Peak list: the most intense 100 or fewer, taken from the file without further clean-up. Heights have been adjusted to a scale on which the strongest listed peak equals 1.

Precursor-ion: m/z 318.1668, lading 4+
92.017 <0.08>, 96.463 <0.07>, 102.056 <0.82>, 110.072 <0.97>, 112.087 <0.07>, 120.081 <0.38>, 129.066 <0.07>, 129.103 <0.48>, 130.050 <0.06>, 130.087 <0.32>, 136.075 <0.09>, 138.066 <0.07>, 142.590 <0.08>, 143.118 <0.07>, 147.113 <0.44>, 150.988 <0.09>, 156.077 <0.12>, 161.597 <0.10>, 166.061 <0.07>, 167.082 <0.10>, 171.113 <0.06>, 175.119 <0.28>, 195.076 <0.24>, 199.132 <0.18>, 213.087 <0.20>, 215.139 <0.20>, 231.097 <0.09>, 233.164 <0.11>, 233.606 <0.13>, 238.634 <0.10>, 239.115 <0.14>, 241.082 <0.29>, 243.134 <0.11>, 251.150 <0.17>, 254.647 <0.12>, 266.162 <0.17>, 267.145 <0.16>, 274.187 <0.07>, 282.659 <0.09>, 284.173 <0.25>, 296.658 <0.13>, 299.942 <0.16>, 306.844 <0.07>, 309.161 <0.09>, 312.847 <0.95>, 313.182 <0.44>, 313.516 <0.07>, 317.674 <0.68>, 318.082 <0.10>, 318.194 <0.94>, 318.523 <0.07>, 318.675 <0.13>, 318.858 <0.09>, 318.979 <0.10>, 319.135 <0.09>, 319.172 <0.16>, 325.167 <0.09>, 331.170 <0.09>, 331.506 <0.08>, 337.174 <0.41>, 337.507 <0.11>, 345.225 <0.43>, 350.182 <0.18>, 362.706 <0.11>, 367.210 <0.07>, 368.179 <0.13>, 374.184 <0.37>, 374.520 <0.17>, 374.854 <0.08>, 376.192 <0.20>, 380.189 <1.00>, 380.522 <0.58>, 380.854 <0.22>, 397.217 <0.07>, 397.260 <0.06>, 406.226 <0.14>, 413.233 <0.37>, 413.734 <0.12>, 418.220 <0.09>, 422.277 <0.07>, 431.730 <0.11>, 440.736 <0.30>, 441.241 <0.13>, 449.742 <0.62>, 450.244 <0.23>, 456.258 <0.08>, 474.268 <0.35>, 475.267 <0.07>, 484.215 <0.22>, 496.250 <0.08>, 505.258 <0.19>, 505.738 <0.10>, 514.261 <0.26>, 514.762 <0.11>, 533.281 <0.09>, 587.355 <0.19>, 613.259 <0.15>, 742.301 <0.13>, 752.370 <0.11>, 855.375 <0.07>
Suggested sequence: IEESREELHK
Conf.: 0.99
Molecular formula: C53H88N16O20 | Precursor mass error: +1.6 ppm | Bonds covered: 6 of 9 | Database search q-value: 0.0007 | Source protein: ADP-ribosylation factor (arf-3, A8XRF4) | Organism: Caenorhabditis briggsae | Stretches of unproven order: I1-E2, R5-E7
Matched peaks:
- imm. H, 110.072
- imm. E, 102.056
- y7^2, 449.742
- y1-H2O, 129.103
- y1, 147.113
- y1-NH3, 130.087
- y7-H2O^2, 440.736
- y8^2, 514.261
- y2, 284.173
- y7^2 isotope, 450.244
- a2, 215.139
- y8-H2O^2, 505.258
- y3^2, 199.132
- y2-H2O, 266.162
- y2-NH3, 267.145
- y6^2, 406.226
- y7-H2O^2 isotope, 441.241
- y4-H2O^2, 254.647
- y8^2 isotope, 514.762
- b2, 243.134
- y2^2, 142.590
- imm. R-NH3, 112.087
- y6-H2O^2, 397.217
- y3, 397.260

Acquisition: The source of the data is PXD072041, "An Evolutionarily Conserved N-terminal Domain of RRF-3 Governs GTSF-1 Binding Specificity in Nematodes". Species in the dataset: Caenorhabditis briggsae and Pristionchus pacificus. Sample details: material: whole animals (gravid adults); genotype: wild type; treatment: IgG control (rabbit IgG); time: adult; extract: immunoprecipitation. The sample was digested using trypsin. The instrument was Q Exactive Plus, and the fragmentation method was HCD.